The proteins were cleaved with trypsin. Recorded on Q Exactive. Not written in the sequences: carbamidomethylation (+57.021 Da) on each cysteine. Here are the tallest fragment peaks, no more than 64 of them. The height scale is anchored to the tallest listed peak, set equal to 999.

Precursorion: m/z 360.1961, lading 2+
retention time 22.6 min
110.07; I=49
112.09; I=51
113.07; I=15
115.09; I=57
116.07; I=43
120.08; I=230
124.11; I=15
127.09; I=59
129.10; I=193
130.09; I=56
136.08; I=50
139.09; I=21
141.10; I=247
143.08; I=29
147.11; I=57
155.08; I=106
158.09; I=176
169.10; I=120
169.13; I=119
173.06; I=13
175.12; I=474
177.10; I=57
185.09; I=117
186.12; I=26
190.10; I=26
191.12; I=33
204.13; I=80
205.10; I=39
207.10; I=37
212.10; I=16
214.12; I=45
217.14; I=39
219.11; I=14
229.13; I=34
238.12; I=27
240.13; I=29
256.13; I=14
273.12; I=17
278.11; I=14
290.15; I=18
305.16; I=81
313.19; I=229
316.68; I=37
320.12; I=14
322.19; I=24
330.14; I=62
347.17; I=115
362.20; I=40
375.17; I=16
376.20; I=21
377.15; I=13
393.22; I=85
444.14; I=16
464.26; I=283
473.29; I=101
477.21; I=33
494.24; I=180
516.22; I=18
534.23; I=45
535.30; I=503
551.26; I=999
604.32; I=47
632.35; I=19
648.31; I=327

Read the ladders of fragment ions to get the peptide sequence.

The precursor m/z of 360.1961 at charge 2+ translates to a neutral mass of 718.378 Da.

y series, C-terminal residue first, counted from water plus a proton (19.018):
y1 175.12: +156.10 = R
y2 322.19: +147.07 = F
y3 393.22: +71.03 = A
y4 464.26: +71.04 = A
y5 535.30: +71.04 = A
y6 632.35: +97.05 = P
From the final y ion to the whole peptide (MH+): 87.03 = S

Reading the b ions from the N-terminus, with a proton (1.007) as the start:
b2 185.09: +184.08 = a mass that would fit P + S
b3 256.13: +71.04 = A

So the match is SPAAAFR, and its mass works out to 718.376 Da.

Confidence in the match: 0.99
Assigned peaks: 112.09 -> imm R-NH3; 120.08 -> imm F; 158.09 -> y(1)-NH3; 175.12 -> y(1); 185.09 -> b(2); 214.12 -> AAA internal; 238.12 -> b(3)-H2O; 240.13 -> PAA internal; 256.13 -> b(3); 290.15 -> AAF internal; 305.16 -> y(2)-NH3; 316.68 -> y(6) 2+; 322.19 -> y(2); 376.20 -> y(3)-NH3; 393.22 -> y(3); 464.26 -> y(4); 535.30 -> y(5); 632.35 -> y(6)
Probably mixed in: APGFGDR/2 at m/z 360.18, with 169.10 -> b(2); 347.17 -> y(3); 494.24 -> y(4); 551.26 -> y(5); 648.31 -> y(6)